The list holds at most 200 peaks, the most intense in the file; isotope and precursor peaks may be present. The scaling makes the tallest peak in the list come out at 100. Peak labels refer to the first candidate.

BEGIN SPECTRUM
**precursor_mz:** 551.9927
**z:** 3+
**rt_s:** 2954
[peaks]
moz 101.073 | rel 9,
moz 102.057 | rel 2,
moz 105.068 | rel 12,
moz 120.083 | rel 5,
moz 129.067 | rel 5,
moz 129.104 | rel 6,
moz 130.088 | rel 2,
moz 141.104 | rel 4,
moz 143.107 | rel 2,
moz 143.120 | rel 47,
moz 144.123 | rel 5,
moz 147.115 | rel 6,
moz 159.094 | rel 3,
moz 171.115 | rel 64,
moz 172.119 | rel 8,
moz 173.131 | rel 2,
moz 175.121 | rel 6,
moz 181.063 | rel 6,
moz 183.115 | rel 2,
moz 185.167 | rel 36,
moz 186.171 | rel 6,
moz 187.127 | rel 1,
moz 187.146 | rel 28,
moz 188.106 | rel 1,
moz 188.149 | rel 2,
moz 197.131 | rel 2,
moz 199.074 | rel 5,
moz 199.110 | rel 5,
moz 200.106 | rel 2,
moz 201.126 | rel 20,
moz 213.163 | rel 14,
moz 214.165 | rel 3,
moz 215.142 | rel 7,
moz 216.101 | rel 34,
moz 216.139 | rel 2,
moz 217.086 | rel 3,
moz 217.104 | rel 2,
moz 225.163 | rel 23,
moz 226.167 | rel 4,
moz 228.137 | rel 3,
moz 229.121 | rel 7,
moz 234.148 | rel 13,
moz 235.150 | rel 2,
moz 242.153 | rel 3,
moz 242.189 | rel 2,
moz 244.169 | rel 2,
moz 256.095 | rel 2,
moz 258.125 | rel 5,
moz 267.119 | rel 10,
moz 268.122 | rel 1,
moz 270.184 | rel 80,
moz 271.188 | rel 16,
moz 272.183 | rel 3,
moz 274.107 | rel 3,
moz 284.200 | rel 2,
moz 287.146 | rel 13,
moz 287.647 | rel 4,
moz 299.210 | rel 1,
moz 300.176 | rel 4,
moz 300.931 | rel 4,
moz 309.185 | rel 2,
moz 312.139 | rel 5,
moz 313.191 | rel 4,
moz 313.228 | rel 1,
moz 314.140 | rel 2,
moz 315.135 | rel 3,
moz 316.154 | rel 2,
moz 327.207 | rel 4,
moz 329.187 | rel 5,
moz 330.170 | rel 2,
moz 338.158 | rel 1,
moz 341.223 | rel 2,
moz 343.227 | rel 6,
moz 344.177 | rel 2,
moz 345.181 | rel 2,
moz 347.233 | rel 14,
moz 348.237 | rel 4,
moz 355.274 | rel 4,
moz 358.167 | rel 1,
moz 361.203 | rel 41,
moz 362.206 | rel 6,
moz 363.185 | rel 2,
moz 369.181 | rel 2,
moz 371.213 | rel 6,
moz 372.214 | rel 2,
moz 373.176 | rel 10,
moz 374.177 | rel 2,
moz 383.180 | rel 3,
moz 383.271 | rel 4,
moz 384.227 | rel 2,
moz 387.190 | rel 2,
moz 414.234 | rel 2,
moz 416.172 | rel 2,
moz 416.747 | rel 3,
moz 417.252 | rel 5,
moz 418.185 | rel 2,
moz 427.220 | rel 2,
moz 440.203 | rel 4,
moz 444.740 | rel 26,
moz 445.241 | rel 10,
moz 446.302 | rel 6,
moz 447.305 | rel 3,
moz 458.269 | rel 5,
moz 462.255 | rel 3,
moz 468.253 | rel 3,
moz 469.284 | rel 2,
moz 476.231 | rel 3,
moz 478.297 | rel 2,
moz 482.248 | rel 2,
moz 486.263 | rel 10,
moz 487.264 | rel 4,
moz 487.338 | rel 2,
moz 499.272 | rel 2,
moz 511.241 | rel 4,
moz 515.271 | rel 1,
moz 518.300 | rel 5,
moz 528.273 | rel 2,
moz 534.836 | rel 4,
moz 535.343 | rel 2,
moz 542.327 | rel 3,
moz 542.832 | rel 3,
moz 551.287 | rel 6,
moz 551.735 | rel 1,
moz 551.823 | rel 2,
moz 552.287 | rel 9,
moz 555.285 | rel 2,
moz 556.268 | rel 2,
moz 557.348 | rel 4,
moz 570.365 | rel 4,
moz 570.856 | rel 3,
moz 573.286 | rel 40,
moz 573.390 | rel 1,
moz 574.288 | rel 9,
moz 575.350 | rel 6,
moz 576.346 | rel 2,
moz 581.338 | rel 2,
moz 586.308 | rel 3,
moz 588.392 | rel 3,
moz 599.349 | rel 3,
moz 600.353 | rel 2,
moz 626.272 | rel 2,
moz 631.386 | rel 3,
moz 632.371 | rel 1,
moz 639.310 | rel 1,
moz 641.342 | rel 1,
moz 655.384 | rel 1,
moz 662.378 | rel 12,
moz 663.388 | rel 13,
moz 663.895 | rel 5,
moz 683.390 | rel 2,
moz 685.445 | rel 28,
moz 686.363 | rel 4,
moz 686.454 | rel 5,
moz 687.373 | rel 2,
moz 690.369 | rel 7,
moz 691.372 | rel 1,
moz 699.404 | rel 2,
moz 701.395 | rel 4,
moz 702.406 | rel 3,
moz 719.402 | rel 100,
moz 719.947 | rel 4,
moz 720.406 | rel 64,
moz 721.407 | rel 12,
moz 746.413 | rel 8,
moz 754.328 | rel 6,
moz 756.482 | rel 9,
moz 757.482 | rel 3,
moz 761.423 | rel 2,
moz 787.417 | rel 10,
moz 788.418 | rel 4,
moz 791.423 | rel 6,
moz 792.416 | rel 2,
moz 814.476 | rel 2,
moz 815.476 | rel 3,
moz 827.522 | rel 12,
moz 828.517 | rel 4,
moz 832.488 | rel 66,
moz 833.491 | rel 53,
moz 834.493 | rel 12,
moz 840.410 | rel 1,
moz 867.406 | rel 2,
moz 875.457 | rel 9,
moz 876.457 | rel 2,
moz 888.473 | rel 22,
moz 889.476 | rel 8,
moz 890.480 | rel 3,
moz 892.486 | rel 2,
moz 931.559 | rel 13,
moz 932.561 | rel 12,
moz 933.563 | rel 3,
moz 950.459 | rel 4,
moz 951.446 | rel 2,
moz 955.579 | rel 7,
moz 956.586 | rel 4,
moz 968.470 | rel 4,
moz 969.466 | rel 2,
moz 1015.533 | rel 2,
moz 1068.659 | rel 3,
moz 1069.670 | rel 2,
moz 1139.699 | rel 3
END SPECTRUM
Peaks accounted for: 147.12: y1+, 487.34: y4+, 588.39: y5+, 685.45: y6+, 343.23: y6++, 756.48: y7+, 827.52: y8+, 955.58: y9+, 478.30: y9++, 1068.66: y10+, 534.84: y10++, 1139.70: y11+, 663.39: y12++, 719.95: y13++, 216.10: b2+, 329.19: b3+, 515.27: b4+, 586.31: b5+, 129.10: y1-H2O+, 130.09: y1-NH3+, 469.28: y9-H2O++, 199.07: b2-NH3+, 188.11: a2+, 101.07: Imm-Q, 159.09: Imm-W, 217.10: b2+ isotope, 535.34: y10++ isotope, 663.90: y12++ isotope, 686.45: y6+ isotope, 757.48: y7+ isotope, 956.59: y9+ isotope, 1069.67: y10+ isotope
Peptide candidates: {"SQIWALQAAPTALRK": "90%"}
Modified residues: none | Calculated mass: 1652.9362 Da | Precursor mass error: +12.1 ppm | Share of listed intensity explained: 13% | Bonds covered: 11 of 14 | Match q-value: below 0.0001 | Source protein: Glucose 1-dehydrogenase (KII88_06810, A0AB35FZU6) | Location: 114-128 | Taxon: Leuconostoc gelidum | Neutral mass: 1652.956 Da
Probably mixed in: TIPTDLVGMR/2 at m/z 551.81, with 175.12: y1+, 215.14: b2+, 363.19: y3+, 462.26: y4+, 528.27: b5+, 690.37: y6+, 791.42: y7+, 888.47: y8+

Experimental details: The sample: material: bacterial cells; medium: meat simulation medium; time: exponential growth phase. The protein sample was treated with trypsin for digestion. Spectra from Q Exactive HF-X, fragmentation method HCD.